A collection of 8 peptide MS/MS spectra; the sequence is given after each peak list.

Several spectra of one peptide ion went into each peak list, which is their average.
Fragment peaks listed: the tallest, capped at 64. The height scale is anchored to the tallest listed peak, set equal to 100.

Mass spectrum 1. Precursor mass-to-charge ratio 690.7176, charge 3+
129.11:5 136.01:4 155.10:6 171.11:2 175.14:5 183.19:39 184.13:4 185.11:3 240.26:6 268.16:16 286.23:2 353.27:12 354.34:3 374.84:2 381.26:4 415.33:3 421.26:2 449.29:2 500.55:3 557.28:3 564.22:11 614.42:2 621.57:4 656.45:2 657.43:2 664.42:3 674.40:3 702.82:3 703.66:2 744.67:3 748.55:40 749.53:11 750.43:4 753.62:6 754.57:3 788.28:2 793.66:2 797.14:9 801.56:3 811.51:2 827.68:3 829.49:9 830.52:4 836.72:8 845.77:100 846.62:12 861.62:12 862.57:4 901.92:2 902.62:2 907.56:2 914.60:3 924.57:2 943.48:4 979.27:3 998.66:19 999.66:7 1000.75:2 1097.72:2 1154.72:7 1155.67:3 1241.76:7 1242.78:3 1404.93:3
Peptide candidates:
1. LGPIPSTYSGVHLPSYLLR (very strong, 99%)
Fragment assignments: 175.14 y1, 748.55 y6, 374.84 y6++, 861.62 y7, 998.66 y8, 1097.72 y9, 1154.72 y10, 1241.76 y11, 621.57 y11++, 1404.93 y12, 753.62 y13++, 797.14 y14++, 845.77 y15++, 979.27 y18++, 171.11 b2, 268.16 b3, 381.26 b4, 829.49 b8, 811.51 b8-H2O, 240.26 a3, 353.27 a4, 564.22 y15+++ or y4, 749.53 y6 M+1, 830.52 b8 M+1, 862.57 y7 M+1, 999.66 y8 M+1, 1155.67 y10 M+1, 1242.78 y11 M+1

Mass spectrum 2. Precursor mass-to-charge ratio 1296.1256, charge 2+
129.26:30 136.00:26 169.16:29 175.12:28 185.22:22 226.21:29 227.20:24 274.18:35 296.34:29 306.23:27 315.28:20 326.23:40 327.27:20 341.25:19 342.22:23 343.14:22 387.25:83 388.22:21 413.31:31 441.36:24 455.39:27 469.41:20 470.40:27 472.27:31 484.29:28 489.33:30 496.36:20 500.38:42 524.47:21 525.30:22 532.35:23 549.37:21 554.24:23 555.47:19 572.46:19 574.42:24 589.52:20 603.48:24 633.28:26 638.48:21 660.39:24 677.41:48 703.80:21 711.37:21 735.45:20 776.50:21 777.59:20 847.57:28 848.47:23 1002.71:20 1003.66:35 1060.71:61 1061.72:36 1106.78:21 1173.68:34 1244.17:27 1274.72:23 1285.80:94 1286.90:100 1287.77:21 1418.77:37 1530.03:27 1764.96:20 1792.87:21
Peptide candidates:
1. LC[+57.0215]LLLADSGDDGSTIGNLVQQDMR (very strong, 99%)
Fragment assignments: 175.12 y1, 306.23 y2, 549.37 y4, 677.41 y5, 776.50 y6, 1003.66 y8, 1060.71 y9, 1173.68 y10, 1274.72 y11, 1418.77 y13, 1792.87 y17, 274.18 b2, 387.25 b3, 500.38 b4, 532.35 y4-NH3, 660.39 y5-NH3, 1286.90 prec-H2O++, 388.22 b3 M+1, 1061.72 y9 M+1

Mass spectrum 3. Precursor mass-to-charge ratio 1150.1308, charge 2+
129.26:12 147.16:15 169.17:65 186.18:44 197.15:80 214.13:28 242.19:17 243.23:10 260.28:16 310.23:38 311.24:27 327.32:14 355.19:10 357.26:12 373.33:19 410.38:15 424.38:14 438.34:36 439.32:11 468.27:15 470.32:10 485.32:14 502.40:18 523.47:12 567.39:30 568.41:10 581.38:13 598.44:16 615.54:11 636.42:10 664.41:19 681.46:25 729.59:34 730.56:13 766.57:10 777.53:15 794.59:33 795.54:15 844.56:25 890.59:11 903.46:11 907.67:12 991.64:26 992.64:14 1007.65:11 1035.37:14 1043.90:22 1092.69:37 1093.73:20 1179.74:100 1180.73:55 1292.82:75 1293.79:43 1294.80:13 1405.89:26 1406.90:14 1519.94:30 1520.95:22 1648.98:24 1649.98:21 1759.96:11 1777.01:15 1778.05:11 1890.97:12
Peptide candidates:
1. NVPVLQENLLSTFDNLELLK (very strong, 99%)
Fragment assignments: 147.16 y1, 260.28 y2, 373.33 y3, 502.40 y4, 615.54 y5, 729.59 y6, 844.56 y7, 991.64 y8, 1092.69 y9, 1179.74 y10, 1292.82 y11, 1405.89 y12, 1519.94 y13, 1648.98 y14, 1777.01 y15, 1043.90 y18++, 214.13 b2, 311.24 b3, 410.38 b4, 523.47 b5, 1007.65 b9, 129.26 y1-H2O, 242.19 y2-H2O, 485.32 y4-NH3, 598.44 y5-NH3, 581.38 y10-H2O++, 1759.96 y15-NH3, 197.15 b2-NH3, 186.18 a2, 730.56 y6 M+1, 992.64 y8 M+1, 1093.73 y9 M+1, 1180.73 y10 M+1, 1293.79 y11 M+1, 1406.90 y12 M+1, 1520.95 y13 M+1, 1649.98 y14 M+1, 1778.05 y15 M+1

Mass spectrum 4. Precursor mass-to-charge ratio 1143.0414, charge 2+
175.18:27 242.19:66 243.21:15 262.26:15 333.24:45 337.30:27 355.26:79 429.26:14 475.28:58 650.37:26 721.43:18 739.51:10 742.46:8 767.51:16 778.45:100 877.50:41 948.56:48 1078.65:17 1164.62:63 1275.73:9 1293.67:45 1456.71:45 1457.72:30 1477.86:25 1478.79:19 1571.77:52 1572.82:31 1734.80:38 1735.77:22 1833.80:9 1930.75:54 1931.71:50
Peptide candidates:
1. QLLPVYDYESEAVGAMADSAR (very strong, 99%)
Fragment assignments: 175.18 y1, 333.24 y3, 650.37 y6, 721.43 y7, 778.45 y8, 877.50 y9, 948.56 y10, 1164.62 y12, 1293.67 y13, 1456.71 y14, 1571.77 y15, 1734.80 y16, 1833.80 y17, 1930.75 y18, 242.19 b2, 355.26 b3, 1275.73 y13-H2O, 337.30 b3-H2O, 1457.72 y14 M+1, 1572.82 y15 M+1, 1735.77 y16 M+1, 1931.71 y18 M+1

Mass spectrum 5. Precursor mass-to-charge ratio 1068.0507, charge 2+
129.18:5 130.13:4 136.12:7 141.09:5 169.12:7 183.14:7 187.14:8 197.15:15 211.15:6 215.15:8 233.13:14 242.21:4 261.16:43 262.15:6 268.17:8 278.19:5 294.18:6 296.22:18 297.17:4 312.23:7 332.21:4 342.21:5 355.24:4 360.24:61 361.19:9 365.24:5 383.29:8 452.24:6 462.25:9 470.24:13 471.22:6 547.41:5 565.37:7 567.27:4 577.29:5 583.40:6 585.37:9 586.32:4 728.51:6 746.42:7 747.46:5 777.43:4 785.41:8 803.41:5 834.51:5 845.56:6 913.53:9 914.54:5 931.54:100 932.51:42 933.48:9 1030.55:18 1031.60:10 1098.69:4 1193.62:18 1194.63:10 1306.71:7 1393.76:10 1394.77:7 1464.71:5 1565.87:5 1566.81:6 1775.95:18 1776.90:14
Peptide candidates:
1. M[+15.9949]LVPLTASLYVPGSLDDAEK (very strong, 99%)
Fragment assignments: 462.25 y4, 577.29 y5, 777.43 y7, 834.51 y8, 931.54 y9, 1030.55 y10, 1193.62 y11, 1306.71 y12, 1393.76 y13, 1464.71 y14, 1565.87 y15, 1775.95 y17, 261.16 b2, 360.24 b3, 129.18 y1-H2O, 913.53 y9-H2O, 342.21 b3-H2O, 233.13 a2, 332.21 a3, 136.12 imm(Y), 361.19 b3 M+1, 932.51 y9 M+1, 1031.60 y10 M+1, 1194.63 y11 M+1, 1394.77 y13 M+1, 1566.81 y15 M+1, 1776.90 y17 M+1

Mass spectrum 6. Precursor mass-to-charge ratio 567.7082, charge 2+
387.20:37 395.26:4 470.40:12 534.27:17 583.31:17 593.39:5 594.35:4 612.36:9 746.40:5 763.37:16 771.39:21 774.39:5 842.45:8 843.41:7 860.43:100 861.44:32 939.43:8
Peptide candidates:
1. NC[+57.0215]PNDFHC[+57.0215]A (very strong, 99%)
Fragment assignments: 387.20 y3, 534.27 y4, 763.37 y6, 860.43 y7, 746.40 y6-NH3, 842.45 y7-H2O, 583.31 b5-H2O, 861.44 y7 M+1

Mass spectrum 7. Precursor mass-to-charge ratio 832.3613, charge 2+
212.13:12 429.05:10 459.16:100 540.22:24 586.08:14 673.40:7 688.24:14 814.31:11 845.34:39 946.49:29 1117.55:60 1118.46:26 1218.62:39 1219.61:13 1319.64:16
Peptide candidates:
1. NDDTTGNTASNNPNTK (strong, 90%)
Fragment assignments: 459.16 y4, 845.34 y8, 946.49 y9, 1117.55 y11, 1218.62 y12, 1319.64 y13, 212.13 b2-H2O, 429.05 b4-NH3, 586.08 b6-H2O, 1118.46 y11 M+1, 1219.61 y12 M+1

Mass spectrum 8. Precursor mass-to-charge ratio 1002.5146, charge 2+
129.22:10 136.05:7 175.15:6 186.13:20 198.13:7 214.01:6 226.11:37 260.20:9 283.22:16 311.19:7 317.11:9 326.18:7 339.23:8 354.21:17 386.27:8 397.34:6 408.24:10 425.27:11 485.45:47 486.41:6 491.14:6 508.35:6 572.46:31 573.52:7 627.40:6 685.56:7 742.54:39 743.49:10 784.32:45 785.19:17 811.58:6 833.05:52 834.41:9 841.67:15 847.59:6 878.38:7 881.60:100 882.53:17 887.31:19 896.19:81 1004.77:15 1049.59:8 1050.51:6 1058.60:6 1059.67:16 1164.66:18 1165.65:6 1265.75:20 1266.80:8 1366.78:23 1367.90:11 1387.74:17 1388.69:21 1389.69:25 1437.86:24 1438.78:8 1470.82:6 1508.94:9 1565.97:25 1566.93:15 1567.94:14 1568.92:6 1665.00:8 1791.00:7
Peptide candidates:
1. NVPQGAATTC[+57.0215]YVGLSPQLK (very strong, 99%)
Fragment assignments: 260.20 y2, 485.45 y4, 572.46 y5, 685.56 y6, 742.54 y7, 841.67 y8, 1004.77 y9, 1164.66 y10, 1265.75 y11, 1366.78 y12, 1437.86 y13, 1508.94 y14, 1565.97 y15, 847.59 y16++, 1791.00 y17, 896.19 y17++, 311.19 b3, 129.22 y1-H2O, 186.13 a2, 283.22 a3, 136.05 imm(Y), 486.41 y4 M+1, 573.52 y5 M+1, 743.49 y7 M+1, 1165.65 y10 M+1, 1266.80 y11 M+1, 1367.90 y12 M+1, 1438.78 y13 M+1, 1566.93 y15 M+1

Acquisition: In terms of species, the sample is from Zea mays. How were the ions fragmented? By HCD. Fragment m/z values are accurate only to about 0.5.